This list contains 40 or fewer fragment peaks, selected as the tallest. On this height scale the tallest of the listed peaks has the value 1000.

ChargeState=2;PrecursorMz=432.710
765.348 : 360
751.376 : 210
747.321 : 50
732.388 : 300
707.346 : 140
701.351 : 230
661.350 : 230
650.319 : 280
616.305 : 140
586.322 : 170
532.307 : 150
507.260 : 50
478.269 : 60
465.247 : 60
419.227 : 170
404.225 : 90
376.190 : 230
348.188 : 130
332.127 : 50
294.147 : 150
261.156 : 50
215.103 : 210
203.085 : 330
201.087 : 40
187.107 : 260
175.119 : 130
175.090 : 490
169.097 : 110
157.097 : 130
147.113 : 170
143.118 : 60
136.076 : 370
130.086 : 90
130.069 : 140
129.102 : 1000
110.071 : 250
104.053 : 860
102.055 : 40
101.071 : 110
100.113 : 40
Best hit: VDGDALM(+15.99)K 0.99
Matched intensity: 47% | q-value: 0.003 | From protein: Protein LLP homolog (Llph, Q9D945) | Residues: 35-42 | Precursor neutral mass: 863.405 Da
Fragment assignments: 147.11 is y1, 294.15 is y2, 478.27 is y4, 650.32 is y6, 765.35 is y7, 215.10 is b2, 129.10 is y1-H2O, 130.09 is y1-NH3, 586.32 is y6-CH4SO, 701.35 is y7-CH4SO, 187.11 is a2, 104.05 is M immonium

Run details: The sample material stems from Mus musculus. Protein cleavage by trypsin. Instrument | Q Exactive.